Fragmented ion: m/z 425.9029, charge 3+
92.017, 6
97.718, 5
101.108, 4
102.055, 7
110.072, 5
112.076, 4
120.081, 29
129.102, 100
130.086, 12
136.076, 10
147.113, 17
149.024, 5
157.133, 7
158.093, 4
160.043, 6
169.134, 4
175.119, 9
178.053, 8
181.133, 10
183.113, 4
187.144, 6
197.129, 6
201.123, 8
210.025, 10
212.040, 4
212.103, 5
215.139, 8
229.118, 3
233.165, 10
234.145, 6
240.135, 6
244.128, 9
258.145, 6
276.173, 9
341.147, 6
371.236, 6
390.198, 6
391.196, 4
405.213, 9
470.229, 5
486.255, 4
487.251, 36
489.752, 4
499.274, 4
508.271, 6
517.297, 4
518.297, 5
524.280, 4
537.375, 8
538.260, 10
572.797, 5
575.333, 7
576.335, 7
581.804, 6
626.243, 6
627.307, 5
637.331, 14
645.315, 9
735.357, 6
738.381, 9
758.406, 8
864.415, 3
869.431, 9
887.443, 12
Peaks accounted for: 147.11 y1, 390.20 y3, 487.25 y4, 244.13 y4(2+), 645.32 y6, 758.41 y7, 887.44 y8, 508.27 y9(2+), 581.80 y10(2+), 518.30 b4, 129.10 y1-H2O, 130.09 y1-NH3, 258.15 y2-H2O, 470.23 y4-NH3, 627.31 y6-H2O, 869.43 y8-H2O, 499.27 y9-H2O(2+), 572.80 y10-H2O(2+), 233.17 a2, 341.15 int. PNE, 405.21 int. FKE, 101.11 K immonium, 102.06 E immonium, 120.08 F immonium
Ranking:
1. IFKELGTPNEK [very high]
Modified residues: none
Molecular formula: C58H94N14O18
Theoretical neutral mass: 1274.6871 Da
Mass error: -0.1 ppm
Share of listed intensity explained: 56%
Bond coverage: 8 of 10
Source protein: Serine/threonine-protein kinase PITSLRE (Pitslre, Q9VPC0)
Species: Drosophila melanogaster

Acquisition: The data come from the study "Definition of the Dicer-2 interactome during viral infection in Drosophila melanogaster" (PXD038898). Origin (species): Drosophila melanogaster. Recorded for this sample: material: whole adult flies; extract: anti-GFP immunoprecipitate. Digest: trypsin. Data were collected on Q Exactive.